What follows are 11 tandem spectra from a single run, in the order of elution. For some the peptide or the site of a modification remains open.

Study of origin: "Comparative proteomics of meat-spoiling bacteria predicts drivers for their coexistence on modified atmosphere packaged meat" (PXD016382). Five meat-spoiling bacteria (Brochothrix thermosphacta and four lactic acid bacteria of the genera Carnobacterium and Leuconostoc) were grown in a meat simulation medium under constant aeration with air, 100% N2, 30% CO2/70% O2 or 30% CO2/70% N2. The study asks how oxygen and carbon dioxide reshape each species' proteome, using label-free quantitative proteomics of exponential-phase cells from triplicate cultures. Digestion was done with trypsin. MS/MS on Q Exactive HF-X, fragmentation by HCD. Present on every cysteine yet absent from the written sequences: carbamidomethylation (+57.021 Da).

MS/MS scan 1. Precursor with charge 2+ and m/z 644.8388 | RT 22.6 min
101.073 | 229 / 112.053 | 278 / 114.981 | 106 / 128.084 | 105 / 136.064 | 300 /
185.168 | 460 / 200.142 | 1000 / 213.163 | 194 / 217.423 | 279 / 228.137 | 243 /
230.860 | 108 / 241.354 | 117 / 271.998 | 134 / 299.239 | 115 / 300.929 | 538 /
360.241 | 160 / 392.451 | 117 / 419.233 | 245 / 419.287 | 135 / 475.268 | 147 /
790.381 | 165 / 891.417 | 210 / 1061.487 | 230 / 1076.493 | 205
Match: LVGQTADEN(+0.98)GKR - high, 90%
Peak annotations:
- imm Q, 101.073
- a2, 185.168
- b2, 213.163
- y3, 360.241
- y4, 475.268
- y7, 790.381
- y8, 891.417

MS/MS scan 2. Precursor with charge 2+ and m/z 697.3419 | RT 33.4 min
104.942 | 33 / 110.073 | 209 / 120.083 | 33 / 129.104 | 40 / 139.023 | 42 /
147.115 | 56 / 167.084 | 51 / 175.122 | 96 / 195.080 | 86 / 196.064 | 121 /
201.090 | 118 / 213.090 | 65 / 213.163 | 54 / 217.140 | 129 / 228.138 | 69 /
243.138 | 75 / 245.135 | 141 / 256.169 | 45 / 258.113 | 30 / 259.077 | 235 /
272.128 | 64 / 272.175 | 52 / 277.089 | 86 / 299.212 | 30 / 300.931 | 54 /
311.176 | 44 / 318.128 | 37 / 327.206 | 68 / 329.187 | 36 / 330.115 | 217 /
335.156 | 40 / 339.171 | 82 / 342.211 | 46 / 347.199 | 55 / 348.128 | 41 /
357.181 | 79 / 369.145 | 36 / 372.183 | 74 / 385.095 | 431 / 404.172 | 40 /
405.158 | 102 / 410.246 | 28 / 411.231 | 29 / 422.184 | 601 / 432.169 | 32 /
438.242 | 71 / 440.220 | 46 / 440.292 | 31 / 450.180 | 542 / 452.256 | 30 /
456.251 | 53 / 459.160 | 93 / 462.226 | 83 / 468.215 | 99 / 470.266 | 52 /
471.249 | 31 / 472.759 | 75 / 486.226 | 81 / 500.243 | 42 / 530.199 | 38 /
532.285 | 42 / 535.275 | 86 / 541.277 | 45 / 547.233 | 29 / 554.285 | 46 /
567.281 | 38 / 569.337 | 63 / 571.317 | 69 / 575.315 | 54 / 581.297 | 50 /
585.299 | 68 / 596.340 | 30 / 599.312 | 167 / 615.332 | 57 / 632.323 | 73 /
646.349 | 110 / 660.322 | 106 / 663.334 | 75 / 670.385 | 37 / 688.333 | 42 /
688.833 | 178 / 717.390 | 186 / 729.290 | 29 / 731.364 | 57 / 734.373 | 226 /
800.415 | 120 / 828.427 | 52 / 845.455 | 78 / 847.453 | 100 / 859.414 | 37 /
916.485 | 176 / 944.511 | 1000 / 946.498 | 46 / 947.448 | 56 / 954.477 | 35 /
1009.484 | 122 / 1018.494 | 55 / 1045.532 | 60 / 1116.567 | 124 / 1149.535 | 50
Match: QSN(-17.03)HPIAQSICR - low, 50%; Q(-17.03)SNHPIAQSICR - very low, 20%
These differ only in where the modification sits.
Peak annotations (first sequence):
- imm H, 110.073
- y1, 175.122
- int. QSI-18, 311.176
- y2-17, 318.128
- int. QSI, 329.187
- y2, 335.156
- b7-18^2, 357.181
- int. PIAQ, 410.246
- a4, 422.184
- b4-18, 432.169
- b4, 450.180
- y8^2, 472.759
- b5-17, 530.199
- y9-18^2, 532.285
- y4, 535.275
- b5, 547.233
- a6, 632.323
- b6, 660.322
- y5, 663.334
- precursor-18^2, 688.333
- precursor-17^2, 688.833
- b7, 731.364
- y6, 734.373
- y7, 847.453
- b8, 859.414
- y8, 944.511

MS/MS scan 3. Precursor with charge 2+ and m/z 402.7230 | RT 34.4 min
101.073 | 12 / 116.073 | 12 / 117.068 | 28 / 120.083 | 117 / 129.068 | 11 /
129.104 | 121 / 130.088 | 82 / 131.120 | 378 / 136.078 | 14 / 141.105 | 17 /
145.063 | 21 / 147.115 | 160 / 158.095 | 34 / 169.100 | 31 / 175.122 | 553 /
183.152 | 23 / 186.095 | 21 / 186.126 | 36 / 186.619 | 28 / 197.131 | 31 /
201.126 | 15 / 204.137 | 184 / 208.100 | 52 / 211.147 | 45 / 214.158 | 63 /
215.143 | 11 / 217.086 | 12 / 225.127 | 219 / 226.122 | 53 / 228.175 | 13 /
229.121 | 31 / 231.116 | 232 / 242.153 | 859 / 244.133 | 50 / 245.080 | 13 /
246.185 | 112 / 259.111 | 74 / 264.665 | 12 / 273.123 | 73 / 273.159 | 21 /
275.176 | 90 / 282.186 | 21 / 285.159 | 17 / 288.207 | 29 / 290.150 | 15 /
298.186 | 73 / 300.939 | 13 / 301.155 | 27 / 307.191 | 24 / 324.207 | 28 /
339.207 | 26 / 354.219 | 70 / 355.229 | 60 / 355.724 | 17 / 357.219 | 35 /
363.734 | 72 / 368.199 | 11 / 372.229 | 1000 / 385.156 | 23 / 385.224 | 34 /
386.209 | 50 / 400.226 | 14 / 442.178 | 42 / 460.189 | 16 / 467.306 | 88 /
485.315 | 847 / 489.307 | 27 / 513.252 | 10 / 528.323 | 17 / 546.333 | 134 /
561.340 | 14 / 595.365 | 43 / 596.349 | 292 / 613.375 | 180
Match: (-18.01)-EFGSGVVK - low, 40%
Peak annotations:
- imm F, 120.083
- y1-18, 129.104
- y1-17, 130.088
- y1, 147.115
- y2-18, 228.175
- a2, 231.116
- y2, 246.185
- b2, 259.111
- y6-18^2, 264.665
- b4-18, 385.156
- b5-18, 442.178
- b5, 460.189
- y5, 489.307
- y6-18, 528.323
- y6, 546.333

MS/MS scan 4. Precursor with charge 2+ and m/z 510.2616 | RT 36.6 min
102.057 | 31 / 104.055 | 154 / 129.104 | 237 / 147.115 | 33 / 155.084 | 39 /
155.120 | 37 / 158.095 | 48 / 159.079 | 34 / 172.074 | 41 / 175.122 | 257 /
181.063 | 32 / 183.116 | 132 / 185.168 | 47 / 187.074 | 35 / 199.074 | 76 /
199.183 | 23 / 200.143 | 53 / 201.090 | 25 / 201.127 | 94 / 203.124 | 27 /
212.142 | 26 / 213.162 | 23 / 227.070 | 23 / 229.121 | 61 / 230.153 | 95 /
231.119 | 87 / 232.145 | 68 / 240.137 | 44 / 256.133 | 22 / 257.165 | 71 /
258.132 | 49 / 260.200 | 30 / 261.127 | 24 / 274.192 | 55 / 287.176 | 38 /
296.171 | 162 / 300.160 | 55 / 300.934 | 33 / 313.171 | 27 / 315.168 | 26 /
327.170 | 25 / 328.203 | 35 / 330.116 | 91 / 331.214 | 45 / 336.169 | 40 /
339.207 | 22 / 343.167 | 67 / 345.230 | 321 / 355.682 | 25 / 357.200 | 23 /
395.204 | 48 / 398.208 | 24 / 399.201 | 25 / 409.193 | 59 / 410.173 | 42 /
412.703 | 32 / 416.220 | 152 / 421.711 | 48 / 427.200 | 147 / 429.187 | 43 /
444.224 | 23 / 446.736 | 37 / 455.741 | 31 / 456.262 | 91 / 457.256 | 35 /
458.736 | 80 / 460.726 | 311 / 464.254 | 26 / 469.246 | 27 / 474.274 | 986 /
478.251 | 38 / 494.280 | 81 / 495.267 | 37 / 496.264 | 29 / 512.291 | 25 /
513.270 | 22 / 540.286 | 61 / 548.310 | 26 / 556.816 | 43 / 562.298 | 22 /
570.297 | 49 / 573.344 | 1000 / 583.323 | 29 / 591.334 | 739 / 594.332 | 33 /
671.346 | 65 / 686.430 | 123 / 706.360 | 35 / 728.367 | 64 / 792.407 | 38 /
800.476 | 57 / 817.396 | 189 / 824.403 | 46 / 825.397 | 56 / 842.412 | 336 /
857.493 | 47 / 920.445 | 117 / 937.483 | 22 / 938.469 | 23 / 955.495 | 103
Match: VMT(-18.01)DPYVGR - moderate, 80%; VMTD(-18.01)PYVGR - very low, 10%
These differ only in where the modification sits.
Peak annotations (first sequence):
- imm M, 104.055
- y1-17, 158.095
- y1, 175.122
- a2, 203.124
- b2, 231.119
- y2, 232.145
- y5^2, 296.171
- int. MT(-18.01)D, 330.116
- y3, 331.214
- y7^2, 395.204
- b4, 429.187
- y8^2, 460.726
- y4, 494.280
- y5, 591.334
- y6, 706.360
- y8, 920.445

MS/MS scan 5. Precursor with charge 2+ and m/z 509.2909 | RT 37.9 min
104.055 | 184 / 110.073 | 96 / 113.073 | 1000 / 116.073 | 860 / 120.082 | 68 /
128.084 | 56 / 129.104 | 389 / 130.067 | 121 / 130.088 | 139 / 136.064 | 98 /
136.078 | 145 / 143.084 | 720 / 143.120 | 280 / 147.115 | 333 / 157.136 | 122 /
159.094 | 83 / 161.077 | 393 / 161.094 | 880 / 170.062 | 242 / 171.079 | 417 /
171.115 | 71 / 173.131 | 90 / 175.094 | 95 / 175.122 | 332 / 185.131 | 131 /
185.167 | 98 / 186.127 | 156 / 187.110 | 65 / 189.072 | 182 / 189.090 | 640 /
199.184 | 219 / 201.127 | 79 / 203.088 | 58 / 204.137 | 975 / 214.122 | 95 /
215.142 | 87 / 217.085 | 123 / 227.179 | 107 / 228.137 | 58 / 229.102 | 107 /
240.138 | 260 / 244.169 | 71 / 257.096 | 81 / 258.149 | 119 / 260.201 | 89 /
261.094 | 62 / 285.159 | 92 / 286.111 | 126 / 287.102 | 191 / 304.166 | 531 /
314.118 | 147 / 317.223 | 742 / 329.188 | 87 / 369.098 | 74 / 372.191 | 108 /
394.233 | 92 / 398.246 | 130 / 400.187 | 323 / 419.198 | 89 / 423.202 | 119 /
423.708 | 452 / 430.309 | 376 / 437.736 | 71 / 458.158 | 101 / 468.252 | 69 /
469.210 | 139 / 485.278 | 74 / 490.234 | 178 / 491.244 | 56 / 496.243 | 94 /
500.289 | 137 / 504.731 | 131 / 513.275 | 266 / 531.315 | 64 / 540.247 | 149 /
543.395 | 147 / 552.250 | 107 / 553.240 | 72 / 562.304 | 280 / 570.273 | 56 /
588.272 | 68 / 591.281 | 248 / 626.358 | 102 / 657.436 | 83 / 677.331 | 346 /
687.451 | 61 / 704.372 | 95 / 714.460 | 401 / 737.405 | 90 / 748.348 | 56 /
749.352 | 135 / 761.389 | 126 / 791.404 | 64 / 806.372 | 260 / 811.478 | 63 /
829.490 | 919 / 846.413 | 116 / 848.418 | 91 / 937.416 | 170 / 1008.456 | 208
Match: STN(+0.98)GNIIIGK - very high, 99%
Peak annotations:
- y1-18, 129.104
- y1-17, 130.088
- y1, 147.115
- a2, 161.094
- b2-18, 171.079
- y2-18, 186.127
- y2-17, 187.110
- b2, 189.090
- y2, 204.137
- int. GNI, 285.159
- b3-18, 286.111
- int. N(+0.98)GN, 287.102
- y3, 317.223
- int. GNII, 398.246
- int. N(+0.98)GNI, 400.187
- y4, 430.309
- b5-17, 458.158
- precursor-18^2, 500.289
- y5, 543.395
- b6, 588.272
- y6, 657.436
- y7, 714.460
- y8, 829.490

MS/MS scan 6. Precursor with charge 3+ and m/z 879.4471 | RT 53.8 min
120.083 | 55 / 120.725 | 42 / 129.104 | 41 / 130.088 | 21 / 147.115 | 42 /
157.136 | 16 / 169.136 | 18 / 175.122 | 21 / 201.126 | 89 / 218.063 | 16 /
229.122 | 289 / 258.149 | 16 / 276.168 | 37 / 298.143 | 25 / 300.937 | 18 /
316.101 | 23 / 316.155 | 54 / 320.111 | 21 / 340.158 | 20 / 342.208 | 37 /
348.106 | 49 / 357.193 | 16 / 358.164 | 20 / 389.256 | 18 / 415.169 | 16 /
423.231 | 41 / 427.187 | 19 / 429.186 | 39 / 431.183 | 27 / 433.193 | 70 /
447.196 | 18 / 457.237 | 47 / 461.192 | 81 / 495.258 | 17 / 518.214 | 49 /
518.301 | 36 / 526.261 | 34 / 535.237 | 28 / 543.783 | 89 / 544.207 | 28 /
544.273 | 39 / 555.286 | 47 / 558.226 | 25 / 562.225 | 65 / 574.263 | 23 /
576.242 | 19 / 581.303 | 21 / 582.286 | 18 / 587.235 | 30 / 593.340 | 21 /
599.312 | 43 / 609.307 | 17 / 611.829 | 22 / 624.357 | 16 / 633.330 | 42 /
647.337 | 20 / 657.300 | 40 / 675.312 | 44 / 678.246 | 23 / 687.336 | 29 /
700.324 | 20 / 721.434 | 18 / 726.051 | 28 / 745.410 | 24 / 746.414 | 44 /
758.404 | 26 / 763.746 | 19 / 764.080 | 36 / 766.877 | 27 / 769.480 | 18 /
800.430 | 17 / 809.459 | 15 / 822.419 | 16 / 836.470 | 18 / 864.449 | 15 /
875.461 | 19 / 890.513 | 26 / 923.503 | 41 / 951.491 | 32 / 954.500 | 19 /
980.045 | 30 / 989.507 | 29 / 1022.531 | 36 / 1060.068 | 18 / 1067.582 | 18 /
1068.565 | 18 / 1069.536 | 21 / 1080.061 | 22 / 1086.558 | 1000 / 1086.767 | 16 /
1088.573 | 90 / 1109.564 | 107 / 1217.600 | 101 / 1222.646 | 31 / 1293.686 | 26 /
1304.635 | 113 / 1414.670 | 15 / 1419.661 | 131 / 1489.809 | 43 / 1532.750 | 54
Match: none found

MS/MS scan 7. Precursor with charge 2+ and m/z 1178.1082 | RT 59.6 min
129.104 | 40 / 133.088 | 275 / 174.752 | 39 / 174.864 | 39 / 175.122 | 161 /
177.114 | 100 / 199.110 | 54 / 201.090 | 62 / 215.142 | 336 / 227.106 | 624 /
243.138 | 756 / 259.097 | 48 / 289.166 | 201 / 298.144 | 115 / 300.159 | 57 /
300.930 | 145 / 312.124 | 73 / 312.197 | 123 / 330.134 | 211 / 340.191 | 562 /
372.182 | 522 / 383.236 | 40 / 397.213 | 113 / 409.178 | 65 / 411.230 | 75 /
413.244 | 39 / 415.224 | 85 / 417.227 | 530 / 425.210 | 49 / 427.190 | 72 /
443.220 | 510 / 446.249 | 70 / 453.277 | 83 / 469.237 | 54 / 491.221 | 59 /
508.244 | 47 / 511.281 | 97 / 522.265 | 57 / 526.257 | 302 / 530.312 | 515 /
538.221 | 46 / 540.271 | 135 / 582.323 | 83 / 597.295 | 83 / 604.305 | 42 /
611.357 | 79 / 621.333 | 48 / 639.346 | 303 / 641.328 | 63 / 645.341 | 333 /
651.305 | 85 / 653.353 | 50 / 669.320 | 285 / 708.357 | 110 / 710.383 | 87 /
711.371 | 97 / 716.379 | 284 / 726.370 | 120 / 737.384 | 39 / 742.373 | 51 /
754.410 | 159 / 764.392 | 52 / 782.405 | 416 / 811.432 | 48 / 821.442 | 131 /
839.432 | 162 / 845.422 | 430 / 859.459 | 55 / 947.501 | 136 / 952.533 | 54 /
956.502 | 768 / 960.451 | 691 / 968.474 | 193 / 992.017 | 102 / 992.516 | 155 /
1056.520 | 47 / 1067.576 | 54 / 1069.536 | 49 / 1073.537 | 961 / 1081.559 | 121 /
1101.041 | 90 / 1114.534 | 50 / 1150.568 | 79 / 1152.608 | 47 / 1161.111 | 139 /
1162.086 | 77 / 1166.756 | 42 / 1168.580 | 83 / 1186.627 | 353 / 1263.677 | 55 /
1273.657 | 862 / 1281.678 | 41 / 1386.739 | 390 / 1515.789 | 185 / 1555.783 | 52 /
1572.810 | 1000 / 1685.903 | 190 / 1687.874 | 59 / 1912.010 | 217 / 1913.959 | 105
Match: LEEAPEIGELSILDEADIQNR with an M+1 precursor - very high, 99%
Peak annotations:
- y1, 175.122
- int. PE-28, 199.110
- int. EA, 201.090
- a2, 215.142
- int. PE, 227.106
- b2, 243.138
- int. EE, 259.097
- y2, 289.166
- int. EAP, 298.144
- int. EIG, 300.159
- int. EEA-18, 312.124
- int. EEA, 330.134
- int. PEI, 340.191
- b3, 372.182
- int. PEIG, 397.213
- int. APEI, 411.230
- int. IGEL, 413.244
- a4, 415.224
- y3, 417.227
- b4-18, 425.210
- int. EEAP, 427.190
- b4, 443.220
- b5-18, 522.265
- int. PEIGE, 526.257
- y4, 530.312
- b5, 540.271
- int. PEIGEL, 639.346
- y5, 645.341
- b6-18, 651.305
- b6, 669.320
- y6, 716.379
- a7, 754.410
- b7-18, 764.392
- b7, 782.405
- a8, 811.432
- b8, 839.432
- y7, 845.422
- y17-18^2, 947.501
- y17^2, 956.502
- y8, 960.451
- b9, 968.474
- y18^2, 992.017
- y18^2 M+1, 992.516
- y9-17, 1056.520
- y9, 1073.537
- b10, 1081.559
- b11, 1168.580
- y10, 1186.627
- y11, 1273.657
- b12, 1281.678
- y12, 1386.739
- y13, 1515.789
- y14-17, 1555.783
- y14, 1572.810
- y15, 1685.903
- y17, 1912.010

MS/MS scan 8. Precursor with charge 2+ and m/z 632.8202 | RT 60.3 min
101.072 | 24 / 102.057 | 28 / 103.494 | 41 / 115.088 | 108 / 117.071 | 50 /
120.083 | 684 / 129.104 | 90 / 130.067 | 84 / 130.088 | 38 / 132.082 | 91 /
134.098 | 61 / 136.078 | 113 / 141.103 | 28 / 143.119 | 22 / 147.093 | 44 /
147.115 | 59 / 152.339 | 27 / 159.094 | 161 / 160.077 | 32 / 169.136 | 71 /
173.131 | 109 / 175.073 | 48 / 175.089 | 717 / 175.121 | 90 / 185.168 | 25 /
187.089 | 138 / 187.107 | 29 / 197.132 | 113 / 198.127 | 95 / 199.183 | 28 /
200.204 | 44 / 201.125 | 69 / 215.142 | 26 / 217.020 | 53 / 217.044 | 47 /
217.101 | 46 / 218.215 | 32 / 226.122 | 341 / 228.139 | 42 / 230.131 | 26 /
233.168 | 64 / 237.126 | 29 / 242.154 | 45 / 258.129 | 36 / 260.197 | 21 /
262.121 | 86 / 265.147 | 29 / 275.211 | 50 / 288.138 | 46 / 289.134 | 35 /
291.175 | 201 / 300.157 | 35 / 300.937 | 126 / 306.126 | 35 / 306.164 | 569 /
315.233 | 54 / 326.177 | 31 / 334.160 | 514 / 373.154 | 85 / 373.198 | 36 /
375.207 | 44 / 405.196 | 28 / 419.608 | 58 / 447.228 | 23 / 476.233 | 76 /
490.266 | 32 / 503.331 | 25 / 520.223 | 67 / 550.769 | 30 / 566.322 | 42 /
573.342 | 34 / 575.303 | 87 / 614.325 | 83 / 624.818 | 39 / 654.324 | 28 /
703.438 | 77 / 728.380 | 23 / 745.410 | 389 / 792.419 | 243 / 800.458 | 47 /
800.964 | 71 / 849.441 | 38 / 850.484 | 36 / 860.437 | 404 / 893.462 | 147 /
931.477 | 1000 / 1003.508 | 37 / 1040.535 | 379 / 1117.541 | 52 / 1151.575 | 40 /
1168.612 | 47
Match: FWADLGVD(-18.01)GFR - high, 85%
Peak annotations:
- imm F, 120.083
- imm W, 159.094
- y1, 175.121
- int. WA-28, 230.131
- int. WA, 258.129
- int. ADL, 300.157
- a2, 306.164
- b2, 334.160
- int. WAD, 373.154
- b3, 405.196
- y4, 476.233
- b4, 520.223
- y10-17^2, 550.769
- y5, 575.303
- y7-17, 728.380
- y7, 745.410
- y8, 860.437
- y9, 931.477
- y10, 1117.541

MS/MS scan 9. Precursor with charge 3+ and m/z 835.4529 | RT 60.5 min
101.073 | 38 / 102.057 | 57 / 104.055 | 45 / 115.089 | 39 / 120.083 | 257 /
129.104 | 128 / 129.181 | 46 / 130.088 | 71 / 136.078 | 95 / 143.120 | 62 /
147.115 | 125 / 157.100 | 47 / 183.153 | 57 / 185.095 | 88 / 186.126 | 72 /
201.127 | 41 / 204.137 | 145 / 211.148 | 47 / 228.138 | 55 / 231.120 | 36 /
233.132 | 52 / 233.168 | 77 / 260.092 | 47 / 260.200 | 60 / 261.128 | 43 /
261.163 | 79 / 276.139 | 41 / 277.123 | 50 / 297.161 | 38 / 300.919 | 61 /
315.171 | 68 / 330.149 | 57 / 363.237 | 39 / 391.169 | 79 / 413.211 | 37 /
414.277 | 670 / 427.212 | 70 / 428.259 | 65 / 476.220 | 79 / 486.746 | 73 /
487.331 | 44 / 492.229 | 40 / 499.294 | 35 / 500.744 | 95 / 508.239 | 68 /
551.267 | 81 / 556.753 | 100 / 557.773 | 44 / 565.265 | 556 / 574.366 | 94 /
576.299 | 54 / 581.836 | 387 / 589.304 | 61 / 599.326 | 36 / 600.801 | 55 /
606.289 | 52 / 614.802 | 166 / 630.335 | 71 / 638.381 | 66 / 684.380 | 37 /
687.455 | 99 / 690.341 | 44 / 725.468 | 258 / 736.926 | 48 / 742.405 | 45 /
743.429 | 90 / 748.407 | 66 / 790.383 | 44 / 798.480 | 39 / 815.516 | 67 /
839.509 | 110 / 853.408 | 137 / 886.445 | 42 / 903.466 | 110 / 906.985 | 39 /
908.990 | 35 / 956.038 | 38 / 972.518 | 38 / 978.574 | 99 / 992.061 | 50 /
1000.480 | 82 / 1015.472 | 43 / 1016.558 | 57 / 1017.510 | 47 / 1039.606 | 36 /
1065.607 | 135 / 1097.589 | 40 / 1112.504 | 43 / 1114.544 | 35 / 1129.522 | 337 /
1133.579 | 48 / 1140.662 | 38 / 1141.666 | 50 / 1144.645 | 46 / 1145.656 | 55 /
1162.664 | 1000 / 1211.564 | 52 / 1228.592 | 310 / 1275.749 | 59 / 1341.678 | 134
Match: NPLNHNYFEVLPSYQLSNLIK with an M+1 precursor - very high, 98%
Peak annotations:
- imm Q, 101.073
- imm E, 102.057
- imm F, 120.083
- y1-18, 129.104
- y1-17, 130.088
- imm Y, 136.078
- y1, 147.115
- int. PS-28, 157.100
- int. PL-28, 183.153
- int. PS, 185.095
- int. LS, 201.127
- int. PL, 211.148
- int. LN, 228.138
- y2, 260.200
- int. FE, 277.123
- int. LSN-18, 297.161
- int. LSN, 315.171
- b7^2, 427.212
- int. LSNL, 428.259
- int. PSYQ, 476.220
- y4, 487.331
- b8-17^2, 492.229
- b8^2, 500.744
- b9-17^2, 556.753
- b9^2, 565.265
- y5, 574.366
- b5, 576.299
- y10^2, 581.836
- int. PSYQL, 589.304
- b10-17^2, 606.289
- b10^2, 614.802
- y11^2, 638.381
- y6, 687.455
- b6, 690.341
- y13-18^2, 743.429
- y7-17, 798.480
- y7, 815.516
- b7, 853.408
- y8, 978.574
- b8, 1000.480
- y9, 1065.607
- b9-17, 1112.504
- b9, 1129.522
- y10-18, 1144.645
- y10-18 M+1, 1145.656
- y10, 1162.664
- b10-17, 1211.564
- b10, 1228.592
- y11, 1275.749
- b11, 1341.678

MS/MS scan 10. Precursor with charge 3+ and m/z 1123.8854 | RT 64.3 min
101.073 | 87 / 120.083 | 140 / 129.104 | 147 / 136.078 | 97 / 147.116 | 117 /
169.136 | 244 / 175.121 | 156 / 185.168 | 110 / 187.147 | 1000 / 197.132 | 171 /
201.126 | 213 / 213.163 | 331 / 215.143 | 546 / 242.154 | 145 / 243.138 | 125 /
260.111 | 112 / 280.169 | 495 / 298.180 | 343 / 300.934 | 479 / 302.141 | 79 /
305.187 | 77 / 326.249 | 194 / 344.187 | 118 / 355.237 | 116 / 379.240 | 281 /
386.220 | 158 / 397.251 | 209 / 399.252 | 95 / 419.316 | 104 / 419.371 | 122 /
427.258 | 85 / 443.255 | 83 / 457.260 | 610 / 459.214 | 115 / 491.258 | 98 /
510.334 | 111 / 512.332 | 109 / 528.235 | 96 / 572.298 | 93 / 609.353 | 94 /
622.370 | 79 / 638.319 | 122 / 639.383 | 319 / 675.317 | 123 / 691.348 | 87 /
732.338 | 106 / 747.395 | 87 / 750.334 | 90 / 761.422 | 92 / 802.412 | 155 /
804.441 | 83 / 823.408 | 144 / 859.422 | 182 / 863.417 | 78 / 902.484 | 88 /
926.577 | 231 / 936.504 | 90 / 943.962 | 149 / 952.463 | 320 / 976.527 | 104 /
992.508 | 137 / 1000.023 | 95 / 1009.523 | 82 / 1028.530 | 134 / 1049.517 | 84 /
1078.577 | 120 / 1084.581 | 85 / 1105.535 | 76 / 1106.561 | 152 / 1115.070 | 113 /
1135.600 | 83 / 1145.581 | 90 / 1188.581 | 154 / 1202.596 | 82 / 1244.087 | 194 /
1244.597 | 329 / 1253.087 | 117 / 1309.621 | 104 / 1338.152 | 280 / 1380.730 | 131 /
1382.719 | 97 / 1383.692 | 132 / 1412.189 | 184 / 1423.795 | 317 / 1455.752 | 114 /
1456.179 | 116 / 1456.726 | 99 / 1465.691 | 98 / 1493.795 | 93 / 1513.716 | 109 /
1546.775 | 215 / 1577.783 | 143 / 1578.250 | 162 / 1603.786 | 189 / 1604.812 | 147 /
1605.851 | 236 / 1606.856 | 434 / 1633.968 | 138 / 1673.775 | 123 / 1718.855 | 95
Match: no peptide assigned

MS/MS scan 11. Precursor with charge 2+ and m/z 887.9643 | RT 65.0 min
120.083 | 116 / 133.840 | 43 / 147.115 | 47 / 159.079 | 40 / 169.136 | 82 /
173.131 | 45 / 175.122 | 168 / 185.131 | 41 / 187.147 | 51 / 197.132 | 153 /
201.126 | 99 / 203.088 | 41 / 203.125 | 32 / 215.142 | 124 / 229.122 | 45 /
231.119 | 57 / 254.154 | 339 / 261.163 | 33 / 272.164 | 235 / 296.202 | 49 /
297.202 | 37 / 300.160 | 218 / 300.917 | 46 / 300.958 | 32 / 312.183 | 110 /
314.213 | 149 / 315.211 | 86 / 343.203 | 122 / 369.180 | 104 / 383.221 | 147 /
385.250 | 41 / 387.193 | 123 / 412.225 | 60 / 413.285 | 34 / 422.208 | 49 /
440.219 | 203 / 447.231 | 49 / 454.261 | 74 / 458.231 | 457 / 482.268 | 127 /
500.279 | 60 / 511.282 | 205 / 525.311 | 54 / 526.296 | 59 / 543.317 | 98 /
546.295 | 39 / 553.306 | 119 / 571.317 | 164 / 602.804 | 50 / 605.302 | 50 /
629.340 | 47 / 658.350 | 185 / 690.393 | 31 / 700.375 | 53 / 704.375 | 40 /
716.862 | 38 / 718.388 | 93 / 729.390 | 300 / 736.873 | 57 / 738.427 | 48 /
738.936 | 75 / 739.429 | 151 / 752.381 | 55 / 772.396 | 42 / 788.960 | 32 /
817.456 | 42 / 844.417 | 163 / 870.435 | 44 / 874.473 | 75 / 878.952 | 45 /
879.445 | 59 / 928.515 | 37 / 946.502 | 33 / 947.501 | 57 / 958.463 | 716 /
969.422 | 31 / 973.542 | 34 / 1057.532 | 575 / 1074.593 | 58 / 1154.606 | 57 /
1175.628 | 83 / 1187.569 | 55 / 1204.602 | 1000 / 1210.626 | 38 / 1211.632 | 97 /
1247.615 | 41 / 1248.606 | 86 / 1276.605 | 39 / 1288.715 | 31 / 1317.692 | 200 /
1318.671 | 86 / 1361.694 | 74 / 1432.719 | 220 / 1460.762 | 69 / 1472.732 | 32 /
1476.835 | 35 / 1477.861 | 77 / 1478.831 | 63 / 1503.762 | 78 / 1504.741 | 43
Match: ASLADIFVNDAFGAAHR - very high, 99%
Peak annotations:
- imm F, 120.083
- b2, 159.079
- int. SL-28, 173.131
- y1, 175.122
- int. LA, 185.131
- int. SL, 201.126
- int. DI, 229.122
- b3-18, 254.154
- int. IF, 261.163
- b3, 272.164
- int. LAD, 300.160
- y2, 312.183
- b4, 343.203
- y3, 383.221
- int. SLAD, 387.193
- b5-18, 440.219
- int. ADIF, 447.231
- y4, 454.261
- b5, 458.231
- y5, 511.282
- b6-18, 553.306
- b6, 571.317
- y11^2, 602.804
- y6, 658.350
- a7, 690.393
- b7-18, 700.375
- y13^2, 716.862
- b7, 718.388
- y7, 729.390
- y14^2, 752.381
- b8, 817.456
- y8, 844.417
- precursor-18^2, 878.952
- precursor-17^2, 879.445
- y9, 958.463
- y10, 1057.532
- y11-17, 1187.569
- y11, 1204.602
- b12-17, 1247.615
- y12, 1317.692
- y13, 1432.719
- y14, 1503.762